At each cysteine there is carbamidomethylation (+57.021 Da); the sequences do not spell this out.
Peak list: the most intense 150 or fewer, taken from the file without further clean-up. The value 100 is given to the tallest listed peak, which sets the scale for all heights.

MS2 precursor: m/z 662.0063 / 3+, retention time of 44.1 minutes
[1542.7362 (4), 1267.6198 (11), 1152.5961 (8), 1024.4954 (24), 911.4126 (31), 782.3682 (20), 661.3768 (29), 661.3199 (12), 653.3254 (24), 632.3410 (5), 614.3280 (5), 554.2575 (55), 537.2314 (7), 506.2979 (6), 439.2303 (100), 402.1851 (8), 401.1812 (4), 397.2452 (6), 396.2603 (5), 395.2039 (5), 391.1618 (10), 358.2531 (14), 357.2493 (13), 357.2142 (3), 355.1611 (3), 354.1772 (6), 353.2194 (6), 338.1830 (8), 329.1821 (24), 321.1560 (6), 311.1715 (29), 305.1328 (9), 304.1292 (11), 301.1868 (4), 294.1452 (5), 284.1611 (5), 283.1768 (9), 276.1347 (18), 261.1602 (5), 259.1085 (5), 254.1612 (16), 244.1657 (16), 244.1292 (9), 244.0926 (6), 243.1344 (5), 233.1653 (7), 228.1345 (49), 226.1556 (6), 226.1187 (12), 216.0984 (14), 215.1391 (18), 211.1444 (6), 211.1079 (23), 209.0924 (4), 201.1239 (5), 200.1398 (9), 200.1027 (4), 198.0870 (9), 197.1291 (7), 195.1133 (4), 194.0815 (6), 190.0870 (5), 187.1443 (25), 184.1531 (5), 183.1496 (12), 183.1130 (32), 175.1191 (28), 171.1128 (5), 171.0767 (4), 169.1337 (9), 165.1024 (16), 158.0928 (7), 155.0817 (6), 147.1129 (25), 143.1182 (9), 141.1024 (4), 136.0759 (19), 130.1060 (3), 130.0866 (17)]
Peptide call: LNTLFQDKLEEVN[Deamidated]TYR (99%)
Mods: deamidation on N13 | Theoretical neutral mass: 1982.9949 Da | Precursor mass error: +1.1 ppm | Intensity explained: 61% | Bonds covered: 13 of 15 | From protein: Apolipoprotein A-IV (APOA4, A0A5F5PEE6) | Location: 58-73 | Protein's organism: Equus caballus | Neutral mass: 1982.997 Da
Fragment matches:
ion	m/z
y1	175.1191
y2	338.1830
y3	439.2303
y4	554.2575
y5	653.3254
y6	782.3682
y7	911.4126
y8	1024.4954
y9	1152.5961
y10	1267.6198
y12	1542.7362
b2	228.1345
b3	329.1821
y1-NH3	158.0928
y2-NH3	321.1560
y4-NH3	537.2314
b2-NH3	211.1079
b3-H2O	311.1715
a2	200.1398
a3	301.1868
int. TL-CO	187.1443
int. TL-H2O	197.1291
int. NT-H2O	198.0870
int. TL	215.1391
int. NT	216.0984
int. LF-CO	233.1653
int. LE	243.1344
int. QD	244.0926
int. DK	244.1292
int. LF	261.1602
int. FQ	276.1347
int. DKL	357.2142
int. FQD	391.1618
immonium Y	136.0759

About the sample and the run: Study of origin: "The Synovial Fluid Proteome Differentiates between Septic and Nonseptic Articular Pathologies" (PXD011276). The sample was obtained from Equus caballus. Digestion of the proteins employed trypsin. The spectra were recorded on Q Exactive.